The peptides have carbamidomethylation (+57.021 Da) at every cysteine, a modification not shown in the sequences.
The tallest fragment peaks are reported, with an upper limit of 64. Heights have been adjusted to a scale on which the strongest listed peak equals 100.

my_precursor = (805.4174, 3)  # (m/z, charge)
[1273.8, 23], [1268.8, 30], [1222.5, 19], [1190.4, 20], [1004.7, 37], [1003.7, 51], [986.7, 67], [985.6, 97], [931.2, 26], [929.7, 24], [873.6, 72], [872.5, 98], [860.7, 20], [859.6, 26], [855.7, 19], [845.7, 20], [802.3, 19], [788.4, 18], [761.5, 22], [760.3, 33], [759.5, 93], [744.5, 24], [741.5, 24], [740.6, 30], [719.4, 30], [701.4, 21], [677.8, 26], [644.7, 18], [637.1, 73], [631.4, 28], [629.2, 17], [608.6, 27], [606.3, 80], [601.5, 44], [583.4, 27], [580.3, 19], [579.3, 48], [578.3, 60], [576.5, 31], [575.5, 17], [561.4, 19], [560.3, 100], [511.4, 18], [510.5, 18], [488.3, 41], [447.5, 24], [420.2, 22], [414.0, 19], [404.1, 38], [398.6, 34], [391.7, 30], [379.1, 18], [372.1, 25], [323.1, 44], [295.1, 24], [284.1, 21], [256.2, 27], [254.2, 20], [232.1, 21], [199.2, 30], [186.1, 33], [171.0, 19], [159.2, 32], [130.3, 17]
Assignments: 404.1 (y3 +QTR) | 560.3 (y5 +GV) | 631.4 (y6 +A) | 744.5 (y7 +L) | 859.6 (y8 +D) | 1003.7 (y10 +GS) | 637.1 (y13++ +PTA) | 701.4 (y14++ +E) | 186.1 (b2 +GQ) | 372.1 (b3 +W) | 629.2 (b6 +IGS) | 159.2 (immonium W) | 561.4 (y5 isotope) | 1004.7 (y10 isotope)
Leading candidate: GQWIGSIALSEPTAGSDLAGVQTR (confidence 0.90)
Modifications: none; Matched intensity: 24%; Cleavages seen: 11 of 23; Precursor neutral mass: 2413.230 Da; Order taken from the database: G1-Q2, I4-S6, I7-S10, P12-A14, G15-S16, G20-V21, Q22-R24

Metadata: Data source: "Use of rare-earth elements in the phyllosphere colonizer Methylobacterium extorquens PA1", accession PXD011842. The sample derives from Methylorubrum extorquens PA1. Sample conditions: strain: PA1; material: bacterial cells. For digestion, trypsin was used. MS instrument: Orbitrap Fusion | fragmentation: HCD. Expect fragment mass errors of up to 0.5 m/z.